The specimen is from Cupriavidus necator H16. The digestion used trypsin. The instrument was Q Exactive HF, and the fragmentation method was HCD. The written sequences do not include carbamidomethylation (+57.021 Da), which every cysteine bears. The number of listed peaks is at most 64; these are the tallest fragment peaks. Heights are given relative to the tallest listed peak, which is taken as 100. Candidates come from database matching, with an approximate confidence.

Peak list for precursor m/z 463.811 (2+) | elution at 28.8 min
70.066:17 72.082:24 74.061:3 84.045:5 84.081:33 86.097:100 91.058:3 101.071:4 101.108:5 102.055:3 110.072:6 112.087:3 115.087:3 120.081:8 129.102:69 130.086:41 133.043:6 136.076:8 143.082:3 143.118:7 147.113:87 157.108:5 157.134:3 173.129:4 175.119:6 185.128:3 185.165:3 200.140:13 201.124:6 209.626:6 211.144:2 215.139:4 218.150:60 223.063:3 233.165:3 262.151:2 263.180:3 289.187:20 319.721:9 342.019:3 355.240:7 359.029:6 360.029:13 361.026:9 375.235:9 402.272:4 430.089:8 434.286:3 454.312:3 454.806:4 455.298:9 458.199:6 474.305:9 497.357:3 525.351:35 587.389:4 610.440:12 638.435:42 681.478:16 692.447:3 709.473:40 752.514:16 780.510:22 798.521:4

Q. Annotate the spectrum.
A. 147.113 -> y1 +K, 218.150 -> y2 +A, 289.187 -> y3 +A, 402.272 -> y4 +L, 454.312 -> b4, 525.351 -> b5 +A, 263.180 -> b5^2, 638.435 -> b6 +L, 319.721 -> b6^2, 709.473 -> b7 +A, 355.240 -> b7^2, 780.510 -> b8 +A, 129.102 -> y1-18, 130.086 -> y1-17, 200.140 -> y2-18, 201.124 -> y2-17, 692.447 -> b7-17, 497.357 -> a5, 610.440 -> a6, 681.478 -> a7, 752.514 -> a8, 454.806 -> parent-18^2, 455.298 -> parent-17^2, 115.087 -> AA-28 internal, 143.082 -> AA internal, 157.134 -> LA-28 internal, 185.128 -> LA internal, 84.081 -> imm(K-17), 86.097 -> imm(L/I), 101.108 -> imm(K), 112.087 -> imm(R-17)

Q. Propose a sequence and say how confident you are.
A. RLLAALAAK, very high

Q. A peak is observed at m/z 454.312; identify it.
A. m/z 454.312 represents b4, namely the first 4 residues (RLLA), charge 1+.

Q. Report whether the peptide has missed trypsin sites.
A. 1 altogether: after R1.